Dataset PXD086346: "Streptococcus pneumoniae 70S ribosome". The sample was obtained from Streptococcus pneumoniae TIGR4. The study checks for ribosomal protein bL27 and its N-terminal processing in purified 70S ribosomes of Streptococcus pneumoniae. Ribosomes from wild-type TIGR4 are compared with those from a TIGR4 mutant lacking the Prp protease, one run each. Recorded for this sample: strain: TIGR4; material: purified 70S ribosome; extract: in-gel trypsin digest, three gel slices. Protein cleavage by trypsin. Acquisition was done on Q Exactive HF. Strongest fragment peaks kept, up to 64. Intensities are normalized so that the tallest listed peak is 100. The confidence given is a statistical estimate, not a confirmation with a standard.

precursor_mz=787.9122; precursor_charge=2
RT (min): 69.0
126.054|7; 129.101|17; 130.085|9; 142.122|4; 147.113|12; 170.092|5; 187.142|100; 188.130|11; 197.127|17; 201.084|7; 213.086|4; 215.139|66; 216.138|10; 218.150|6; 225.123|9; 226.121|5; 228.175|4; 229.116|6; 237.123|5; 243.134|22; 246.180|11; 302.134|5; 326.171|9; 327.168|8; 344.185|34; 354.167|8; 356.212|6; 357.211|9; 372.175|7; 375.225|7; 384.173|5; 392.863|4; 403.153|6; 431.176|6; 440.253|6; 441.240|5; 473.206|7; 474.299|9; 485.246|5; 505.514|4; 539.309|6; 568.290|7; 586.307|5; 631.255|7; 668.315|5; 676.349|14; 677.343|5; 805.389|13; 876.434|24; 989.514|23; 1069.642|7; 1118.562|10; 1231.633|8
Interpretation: TLELEIAESDVEVK
Confidence: weak, 50%
Competing matches: TIELEIAESDVEVK, weak, 50%
Measured neutral mass: 1573.810 Da
Peaks accounted for (first sequence):
187.142  a2
215.139  b2
344.185  b3
876.434  y8
989.514  y9
243.134  LE internal
129.101  y1-H2O
197.127  b2-H2O
676.349  y6
805.389  y7
147.113  y1
246.180  y2
1118.562  y10
326.171  b3-H2O
357.211  y3-H2O
225.123  LE-H2O internal
474.299  y4
130.085  y1-NH3
1231.633  y11
354.167  ELE-H2O internal
568.290  b5-H2O
372.175  ELE internal
375.225  y3
431.176  ESDV internal
229.116  VE internal
302.134  SDV internal
586.307  b5